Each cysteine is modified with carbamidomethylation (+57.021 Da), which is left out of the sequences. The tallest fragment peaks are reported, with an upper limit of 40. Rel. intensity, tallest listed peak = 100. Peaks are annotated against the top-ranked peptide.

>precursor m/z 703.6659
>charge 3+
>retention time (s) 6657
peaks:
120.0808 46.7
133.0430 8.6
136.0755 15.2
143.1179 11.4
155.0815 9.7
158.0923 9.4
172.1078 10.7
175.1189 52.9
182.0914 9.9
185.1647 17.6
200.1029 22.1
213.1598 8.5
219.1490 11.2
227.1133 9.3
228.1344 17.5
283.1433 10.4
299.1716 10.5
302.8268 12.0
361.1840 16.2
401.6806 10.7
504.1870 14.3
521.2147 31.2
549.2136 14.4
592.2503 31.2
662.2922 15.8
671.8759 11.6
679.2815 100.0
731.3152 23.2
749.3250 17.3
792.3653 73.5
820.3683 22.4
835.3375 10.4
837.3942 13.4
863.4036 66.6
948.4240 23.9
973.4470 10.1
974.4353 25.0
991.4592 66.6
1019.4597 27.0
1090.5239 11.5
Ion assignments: 120.0808 [Imm-F], 133.0430 [Imm-C(cam)], 158.0923 [y1-NH3], 172.1078 [internal-AQ-CO], 175.1189 [y1], 200.1029 [internal-AQ], 228.1344 [internal-VQ], 299.1716 [internal-QAV], 361.1840 [y3], 504.1870 [y4-NH3], 521.2147 [y4], 549.2136 [internal-PSCGF], 592.2503 [y5], 662.2922 [b6], 679.2815 [y6], 731.3152 [b7-H2O], 749.3250 [b7], 792.3653 [y7], 820.3683 [b8], 863.4036 [y8], 948.4240 [b9], 973.4470 [y9-H2O], 974.4353 [y9-NH3], 991.4592 [y9], 1019.4597 [b10], 1090.5239 [y10]
Interpretation: LPSCGFSAQAVQAISACGER (99%)
Monoisotopic mass: 2107.9779 Da
Protein match: Glutaredoxin (PMI1394, B4EWM4)
Location: 26-45
Species: Proteus mirabilis
Measured neutral mass: 2107.976 Da
Order taken from the database: L1-F6, G18-E19

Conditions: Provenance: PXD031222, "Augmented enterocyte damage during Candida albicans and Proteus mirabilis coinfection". Species in the dataset: Candida albicans and Proteus mirabilis HI4320. Proteolytic enzyme: trypsin. Acquisition was done on Q Exactive HF.